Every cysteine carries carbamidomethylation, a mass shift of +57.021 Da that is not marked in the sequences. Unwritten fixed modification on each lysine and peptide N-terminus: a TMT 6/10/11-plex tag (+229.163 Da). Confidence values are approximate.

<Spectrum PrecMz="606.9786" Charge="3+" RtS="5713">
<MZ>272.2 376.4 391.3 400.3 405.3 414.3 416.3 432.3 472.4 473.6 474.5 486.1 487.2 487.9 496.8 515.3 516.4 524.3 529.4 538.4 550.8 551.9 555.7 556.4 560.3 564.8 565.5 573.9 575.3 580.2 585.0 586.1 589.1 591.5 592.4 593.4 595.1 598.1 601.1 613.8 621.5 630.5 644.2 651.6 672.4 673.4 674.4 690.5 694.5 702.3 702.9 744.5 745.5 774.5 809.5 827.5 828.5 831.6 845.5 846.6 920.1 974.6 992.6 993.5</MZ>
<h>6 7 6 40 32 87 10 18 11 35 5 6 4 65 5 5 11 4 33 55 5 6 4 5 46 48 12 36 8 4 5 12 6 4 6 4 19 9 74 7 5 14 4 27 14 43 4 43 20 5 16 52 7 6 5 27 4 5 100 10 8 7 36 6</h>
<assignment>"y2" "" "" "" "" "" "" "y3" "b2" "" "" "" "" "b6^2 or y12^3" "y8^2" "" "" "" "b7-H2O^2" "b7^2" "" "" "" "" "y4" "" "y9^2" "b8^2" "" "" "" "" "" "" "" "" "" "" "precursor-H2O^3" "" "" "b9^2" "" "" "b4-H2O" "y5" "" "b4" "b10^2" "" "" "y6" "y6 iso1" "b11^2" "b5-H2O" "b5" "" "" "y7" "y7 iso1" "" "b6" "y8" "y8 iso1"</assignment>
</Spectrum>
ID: EIMSHFTALQCPR, probability 99%
PTMs: only the fixed ones
Elemental formula: C76[13C]4H128N21[15N]O22S2
Monoisotopic mass: 1817.9120 Da
Precursor mass error: +1.1 ppm
Intensity explained: 61%
Bond coverage: 9 of 12
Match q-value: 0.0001
Protein's organism: Homo sapiens

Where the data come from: This sample is of Homo sapiens origin. Conditions of this sample: run type: fraction series; strain: Jurkat; material: cells; health: T-cell acute lymphoblastic leukemia cell line; time: 4 hours; tmt channels: vehicle (DMSO) x3, ALV1 1 µM, ALV2 1 µM; fraction: 12. Enzymatic digestion was performed using trypsin. MS/MS on Orbitrap Fusion Lumos, fragmentation by CID. Fragment m/z values are accurate only to about 0.5.